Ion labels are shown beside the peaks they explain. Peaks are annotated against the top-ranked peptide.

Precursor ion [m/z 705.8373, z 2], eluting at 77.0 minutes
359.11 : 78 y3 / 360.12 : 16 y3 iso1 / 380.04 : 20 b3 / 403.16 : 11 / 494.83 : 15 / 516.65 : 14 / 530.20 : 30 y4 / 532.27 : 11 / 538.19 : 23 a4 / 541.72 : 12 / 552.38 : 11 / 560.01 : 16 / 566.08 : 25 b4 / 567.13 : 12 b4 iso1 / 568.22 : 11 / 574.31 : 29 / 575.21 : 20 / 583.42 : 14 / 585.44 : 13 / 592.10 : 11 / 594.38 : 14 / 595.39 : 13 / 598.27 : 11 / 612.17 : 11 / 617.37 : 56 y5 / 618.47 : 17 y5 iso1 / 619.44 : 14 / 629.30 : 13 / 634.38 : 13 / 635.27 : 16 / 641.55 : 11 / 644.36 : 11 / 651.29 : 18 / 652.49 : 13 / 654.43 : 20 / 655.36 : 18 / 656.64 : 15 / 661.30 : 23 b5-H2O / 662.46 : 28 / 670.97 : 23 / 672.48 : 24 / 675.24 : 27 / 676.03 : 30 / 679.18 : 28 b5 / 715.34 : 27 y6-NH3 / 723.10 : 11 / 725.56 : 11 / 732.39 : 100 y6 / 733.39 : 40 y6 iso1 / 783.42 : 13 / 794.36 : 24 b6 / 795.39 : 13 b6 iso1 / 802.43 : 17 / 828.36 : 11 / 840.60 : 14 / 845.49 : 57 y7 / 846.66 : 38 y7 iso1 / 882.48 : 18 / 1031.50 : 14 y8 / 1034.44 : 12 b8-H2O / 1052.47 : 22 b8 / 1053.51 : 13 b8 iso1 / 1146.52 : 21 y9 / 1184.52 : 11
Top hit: YTDWLDSK(carb)PSR
Assignment confidence: 0.90
Elemental formula: C62H91N17O21; Theoretical neutral mass: 1409.6575 Da; Precursor error: +1.8 ppm; Backbone bonds with an ion: 7 of 10; Order not shown by the fragments: Y1-T2, P9-R11

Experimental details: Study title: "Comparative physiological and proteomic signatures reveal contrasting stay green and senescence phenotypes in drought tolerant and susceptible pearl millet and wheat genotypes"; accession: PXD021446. The study's record names Triticum aestivum and [Pennisetum] glaucum subsp. monodii. Sample details: extract: total protein, SDS-PAGE pre-fractionated, in-gel tryptic digest. Proteins were cut into peptides with trypsin. These are CID spectra acquired on LTQ Orbitrap Elite. Fragment tolerance: 0.5 m/z.